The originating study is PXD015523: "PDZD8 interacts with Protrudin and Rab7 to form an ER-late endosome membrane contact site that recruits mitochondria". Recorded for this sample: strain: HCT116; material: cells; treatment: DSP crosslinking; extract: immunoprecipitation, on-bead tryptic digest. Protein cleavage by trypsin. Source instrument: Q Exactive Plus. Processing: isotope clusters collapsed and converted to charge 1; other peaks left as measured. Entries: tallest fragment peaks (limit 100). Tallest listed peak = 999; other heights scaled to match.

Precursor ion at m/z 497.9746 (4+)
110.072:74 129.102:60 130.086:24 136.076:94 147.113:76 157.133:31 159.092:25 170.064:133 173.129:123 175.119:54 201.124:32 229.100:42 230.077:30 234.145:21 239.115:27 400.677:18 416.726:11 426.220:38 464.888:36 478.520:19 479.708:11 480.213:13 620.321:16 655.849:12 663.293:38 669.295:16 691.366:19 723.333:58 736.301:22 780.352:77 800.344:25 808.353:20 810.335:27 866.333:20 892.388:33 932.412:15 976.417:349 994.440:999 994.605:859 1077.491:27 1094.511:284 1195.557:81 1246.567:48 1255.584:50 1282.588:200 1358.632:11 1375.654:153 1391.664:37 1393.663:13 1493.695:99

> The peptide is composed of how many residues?
The peptide has 17 residues.

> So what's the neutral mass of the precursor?
(m/z − 1.00728) × 4 = 1987.869 Da.

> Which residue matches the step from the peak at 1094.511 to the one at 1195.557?
They sit 101.046 apart, and that matches threonine (T) (residue mass 101.048).

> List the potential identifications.
SLDNNYSTPNERGDHNR
Est. probability: 99%
Close rivals: none close

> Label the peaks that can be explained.
- immonium H, 110.072
- immonium Y, 136.076
- a(2), 173.129
- y(1), 175.119
- b(2), 201.124
- y(3), 426.220
- int. PNERGD, 669.295
- y(12)²⁺, 723.333
- y(13)²⁺, 780.352
- y(9)-NH3, 1077.491
- y(9), 1094.511
- y(10), 1195.557
- y(11), 1282.588

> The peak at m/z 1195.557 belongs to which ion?
The signal at m/z 1195.557 corresponds to y(10), namely the last 10 residues (TPNERGDHNR), charge 1+.